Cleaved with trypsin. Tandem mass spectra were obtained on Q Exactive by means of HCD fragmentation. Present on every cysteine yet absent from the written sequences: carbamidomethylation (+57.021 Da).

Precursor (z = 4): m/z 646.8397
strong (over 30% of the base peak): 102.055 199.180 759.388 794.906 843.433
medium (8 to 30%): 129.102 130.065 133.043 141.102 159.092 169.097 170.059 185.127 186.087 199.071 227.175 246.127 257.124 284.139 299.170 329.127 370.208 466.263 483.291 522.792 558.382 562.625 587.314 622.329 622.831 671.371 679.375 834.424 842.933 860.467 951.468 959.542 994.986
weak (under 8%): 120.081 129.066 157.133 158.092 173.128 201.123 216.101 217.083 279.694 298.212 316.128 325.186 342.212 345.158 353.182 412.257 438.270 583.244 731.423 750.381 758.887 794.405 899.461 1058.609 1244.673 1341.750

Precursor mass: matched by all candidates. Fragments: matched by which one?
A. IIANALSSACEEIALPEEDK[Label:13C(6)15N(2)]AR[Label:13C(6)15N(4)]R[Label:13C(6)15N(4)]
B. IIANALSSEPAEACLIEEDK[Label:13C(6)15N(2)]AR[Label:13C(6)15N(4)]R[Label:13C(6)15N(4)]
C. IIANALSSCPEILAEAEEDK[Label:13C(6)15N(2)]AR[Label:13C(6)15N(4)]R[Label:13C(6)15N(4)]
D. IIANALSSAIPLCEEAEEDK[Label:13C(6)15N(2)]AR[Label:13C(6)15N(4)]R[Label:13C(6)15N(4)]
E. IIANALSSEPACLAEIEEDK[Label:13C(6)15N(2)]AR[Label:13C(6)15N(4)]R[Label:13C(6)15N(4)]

Option E, IIANALSSEPACLAEIEEDK[Label:13C(6)15N(2)]AR[Label:13C(6)15N(4)]R[Label:13C(6)15N(4)]. Matched b and y ions: 9 for A, 14 for B, 9 for C, 9 for D and 17 for E.

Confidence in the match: near certain, 99%
Peak annotations:
imm(E) 102.055
imm(C(cam)) 133.043
int(PA-CO) 141.102
int(AN-CO) 158.092
int(PA) 169.097
int(LS-CO) 173.128
y1 185.127
int(AN) 186.087
int(SE-H2O) 199.071
a2 199.180
int(LS) 201.123
int(SE) 217.083
b2 227.175
int(ANA) 257.124
y4^2 279.694
b3 298.212
int(IAN) 299.170
int(PAC) 329.127
int(ACL) 345.158
int(IANA) 370.208
b4 412.257
b5-NH3 466.263
b5 483.291
y8^2 522.792
y4 558.382
y14^3 562.625
y9^2 587.314
y10^2 622.831
y11^2 679.375
y12-H2O^2 750.381
y12^2 759.388
y13^2 794.906
y14-H2O^2 834.424
y14^2 843.433
y16^2 951.468
y17^2 994.986